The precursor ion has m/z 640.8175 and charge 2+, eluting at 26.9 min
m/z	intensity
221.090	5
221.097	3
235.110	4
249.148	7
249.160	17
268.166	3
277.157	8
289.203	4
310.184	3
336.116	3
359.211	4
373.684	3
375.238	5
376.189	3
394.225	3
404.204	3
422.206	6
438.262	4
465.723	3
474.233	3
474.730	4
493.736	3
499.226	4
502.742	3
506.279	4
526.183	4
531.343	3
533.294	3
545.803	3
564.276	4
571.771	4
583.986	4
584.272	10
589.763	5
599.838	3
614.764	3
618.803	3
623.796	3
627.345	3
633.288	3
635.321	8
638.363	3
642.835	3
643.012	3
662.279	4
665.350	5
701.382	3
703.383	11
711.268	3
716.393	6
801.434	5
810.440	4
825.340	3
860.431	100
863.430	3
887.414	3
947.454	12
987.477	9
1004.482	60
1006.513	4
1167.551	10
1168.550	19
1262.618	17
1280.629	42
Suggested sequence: LYGSPQEMSLR - 0.99
Mods: none; Calculated mass: 1279.6231 Da; Error: -2.0 ppm; Share of listed intensity explained: 58%; Bonds covered: 7 of 10; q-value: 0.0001; Protein: M61 glycyl aminopeptidase (CCNA_02622, A0A0H3CCL1); Position in protein: 372-382; Species: Caulobacter vibrioides
Ions assigned:
221.090	5	n/a
221.097	3	n/a
235.110	4	n/a
249.148	7	n/a
249.160	17	a2
268.166	3	n/a
277.157	8	b2
289.203	4	n/a
310.184	3	n/a
336.116	3	n/a
359.211	4	n/a
373.684	3	y6-NH3 2+
375.238	5	y3
376.189	3	n/a
394.225	3	n/a
404.204	3	n/a
422.206	6	y7-NH3 2+
438.262	4	n/a
465.723	3	y8-NH3 2+
474.233	3	y8 2+
474.730	4	n/a
493.736	3	y9-H2O 2+
499.226	4	n/a
502.742	3	y9 2+
506.279	4	y4
526.183	4	n/a
531.343	3	n/a
533.294	3	n/a
545.803	3	n/a
564.276	4	n/a
571.771	4	n/a
583.986	4	n/a
584.272	10	y10 2+
589.763	5	n/a
599.838	3	n/a
614.764	3	n/a
618.803	3	n/a
623.796	3	n/a
627.345	3	n/a
633.288	3	n/a
635.321	8	y5
638.363	3	n/a
642.835	3	n/a
643.012	3	n/a
662.279	4	n/a
665.350	5	n/a
701.382	3	n/a
703.383	11	n/a
711.268	3	n/a
716.393	6	n/a
801.434	5	n/a
810.440	4	n/a
825.340	3	n/a
860.431	100	y7
863.430	3	n/a
887.414	3	n/a
947.454	12	y8
987.477	9	n/a
1004.482	60	y9
1006.513	4	n/a
1167.551	10	y10
1168.550	19	n/a
1262.618	17	n/a
1280.629	42	parent

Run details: Organism of origin: Caulobacter vibrioides NA1000. Protein cleavage by trypsin. The experiment used timsTOF Pro as its mass spectrometer.